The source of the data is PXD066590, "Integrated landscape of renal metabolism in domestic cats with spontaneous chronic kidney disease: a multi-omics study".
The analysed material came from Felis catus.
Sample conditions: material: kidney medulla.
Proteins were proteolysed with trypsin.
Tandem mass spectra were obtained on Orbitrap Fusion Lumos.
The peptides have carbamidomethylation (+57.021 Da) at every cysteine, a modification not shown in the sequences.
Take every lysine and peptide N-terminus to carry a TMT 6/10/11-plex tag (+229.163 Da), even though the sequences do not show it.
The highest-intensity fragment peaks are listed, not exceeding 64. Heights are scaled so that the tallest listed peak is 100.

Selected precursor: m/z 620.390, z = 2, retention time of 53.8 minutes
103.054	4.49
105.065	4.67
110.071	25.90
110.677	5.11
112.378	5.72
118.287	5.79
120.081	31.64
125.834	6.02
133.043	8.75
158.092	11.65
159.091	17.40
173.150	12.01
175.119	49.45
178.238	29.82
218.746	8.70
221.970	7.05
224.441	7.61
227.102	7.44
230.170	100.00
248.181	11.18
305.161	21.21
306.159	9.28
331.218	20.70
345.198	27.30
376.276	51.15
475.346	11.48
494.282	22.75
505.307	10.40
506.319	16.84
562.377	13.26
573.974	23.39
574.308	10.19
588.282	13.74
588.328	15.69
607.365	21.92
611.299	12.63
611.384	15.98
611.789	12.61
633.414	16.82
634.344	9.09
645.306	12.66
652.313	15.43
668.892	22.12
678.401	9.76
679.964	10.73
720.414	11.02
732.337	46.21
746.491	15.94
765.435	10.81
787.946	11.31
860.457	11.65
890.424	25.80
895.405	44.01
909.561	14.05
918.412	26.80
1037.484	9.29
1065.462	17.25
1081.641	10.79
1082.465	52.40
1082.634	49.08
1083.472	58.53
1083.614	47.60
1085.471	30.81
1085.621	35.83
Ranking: {"TYLASVK": "99%"}
Modifications: only the fixed ones | Elemental formula: C52[13C]8H100N10[15N]2O15 | Share of listed intensity explained: 25% | Cleavages seen: 6 of 6 | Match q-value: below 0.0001 | Protein match: Bridging integrator 1 (BIN1, A0ABI7YY02) | Protein's organism: Felis catus | Observed mass: 1238.765 Da
Identified fragments:
* 230.170 = tag ion
* 331.218 = b1
* 376.276 = y1
* 475.346 = y2
* 494.282 = b2
* 562.377 = y3
* 607.365 = b3
* 611.384 = parent-H2O 2+
* 633.414 = y4
* 678.401 = b4
* 746.491 = y5
* 765.435 = b5
* 909.561 = y6